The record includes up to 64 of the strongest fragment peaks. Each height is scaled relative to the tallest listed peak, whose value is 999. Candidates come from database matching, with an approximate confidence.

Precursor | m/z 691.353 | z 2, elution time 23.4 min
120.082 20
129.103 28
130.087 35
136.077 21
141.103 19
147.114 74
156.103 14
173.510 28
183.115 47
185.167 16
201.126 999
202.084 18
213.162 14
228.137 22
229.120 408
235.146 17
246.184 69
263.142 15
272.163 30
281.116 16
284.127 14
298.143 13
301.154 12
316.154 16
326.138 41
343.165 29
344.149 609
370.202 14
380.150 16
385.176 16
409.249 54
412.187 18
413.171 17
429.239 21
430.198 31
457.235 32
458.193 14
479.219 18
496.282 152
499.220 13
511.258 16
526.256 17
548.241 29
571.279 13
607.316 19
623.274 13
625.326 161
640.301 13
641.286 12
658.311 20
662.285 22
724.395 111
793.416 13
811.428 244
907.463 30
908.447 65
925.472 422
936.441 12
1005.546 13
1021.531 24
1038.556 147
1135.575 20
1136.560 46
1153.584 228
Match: DLDLNSVESYVK (confident)
PTMs: none
Formula: C60H96N14O23
Explained intensity: 91%
Backbone bonds with an ion: 10 of 11
Protein match: Sulfite reductase [NADPH] flavoprotein component (MET10, P39692)
Order not shown by the fragments: D1-L2
Peak identities: 147.114 y1, 246.184 y2, 409.249 y3, 496.282 y4, 625.326 y5, 724.395 y6, 811.428 y7, 925.472 y8, 1038.556 y9, 1153.584 y10, 229.120 b2, 344.149 b3, 457.235 b4, 571.279 b5, 658.311 b6, 129.103 y1-H2O, 130.087 y1-NH3, 607.316 y5-H2O, 793.416 y7-H2O, 907.463 y8-H2O, 908.447 y8-NH3, 1021.531 y9-NH3, 1135.575 y10-H2O, 1136.560 y10-NH3, 326.138 b3-H2O, 640.301 b6-H2O, 641.286 b6-NH3, 201.126 a2, 316.154 a3, 429.239 a4, 202.084 internal NS, 228.137 internal LN, 235.146 internal YV-CO, 263.142 internal YV, 301.154 internal NSV, 343.165 internal DLN, 380.150 internal ESY, 430.198 internal DLNS, 479.219 internal VESY, 136.077 imm(Y)

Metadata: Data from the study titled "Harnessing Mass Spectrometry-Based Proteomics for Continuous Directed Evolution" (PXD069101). Sample organism: Saccharomyces cerevisiae. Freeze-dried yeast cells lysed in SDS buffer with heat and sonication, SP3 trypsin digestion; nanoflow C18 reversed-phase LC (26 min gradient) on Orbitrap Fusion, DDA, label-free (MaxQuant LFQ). Sample details: method: nano C18 LC, Orbitrap Fusion DDA, label-free. Protease used: trypsin. Ions fragmented via HCD.